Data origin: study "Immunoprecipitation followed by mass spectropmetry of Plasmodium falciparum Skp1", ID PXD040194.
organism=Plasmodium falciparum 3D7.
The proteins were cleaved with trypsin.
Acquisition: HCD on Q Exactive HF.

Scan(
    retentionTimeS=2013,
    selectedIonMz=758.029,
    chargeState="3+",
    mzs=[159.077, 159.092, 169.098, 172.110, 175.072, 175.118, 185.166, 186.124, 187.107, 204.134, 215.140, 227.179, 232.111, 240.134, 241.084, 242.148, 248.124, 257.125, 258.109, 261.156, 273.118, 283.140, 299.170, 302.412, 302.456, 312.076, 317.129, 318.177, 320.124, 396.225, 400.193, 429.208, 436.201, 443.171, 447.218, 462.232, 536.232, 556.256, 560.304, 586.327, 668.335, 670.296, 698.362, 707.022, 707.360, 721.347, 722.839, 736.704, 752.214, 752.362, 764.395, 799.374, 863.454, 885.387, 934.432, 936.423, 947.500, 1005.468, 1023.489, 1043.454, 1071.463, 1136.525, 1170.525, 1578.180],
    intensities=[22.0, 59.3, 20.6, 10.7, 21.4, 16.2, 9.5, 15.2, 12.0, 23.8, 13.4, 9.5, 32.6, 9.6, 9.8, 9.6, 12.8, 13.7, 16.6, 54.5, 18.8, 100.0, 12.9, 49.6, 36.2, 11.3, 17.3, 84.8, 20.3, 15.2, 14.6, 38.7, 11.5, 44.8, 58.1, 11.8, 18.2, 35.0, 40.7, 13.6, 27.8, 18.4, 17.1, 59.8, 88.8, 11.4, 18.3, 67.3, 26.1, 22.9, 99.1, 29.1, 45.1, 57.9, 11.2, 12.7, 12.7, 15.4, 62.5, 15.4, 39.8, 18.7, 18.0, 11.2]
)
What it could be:
1. SSYPGQITGNMIC[Carbamidomethyl]VGFLEGGK[Carbamidomethyl] (low, 55%)
2. SSYPGQITGNMIC[Carbamidomethyl]VGFLE[Carbamidomethyl]GGK (very low, 20%)
Too few site-determining ions to place the modification firmly.
Labelled peaks (top candidate):
204.134  y1
261.156  y2
318.177  y3
447.218  y4
560.304  y5
707.360  y6
764.395  y7
863.454  y8
1023.489  y9
175.072  b2
1005.468  b10
1136.525  b11
186.124  y1-H2O
187.107  y1-NH3
429.208  y4-H2O
320.124  b3-H2O
752.362  p-NH3+++
273.118  int. TGN
283.140  int. PGQ
299.170  int. GQI
317.129  int. C[Carbamidomethyl]VG
396.225  int. PGQI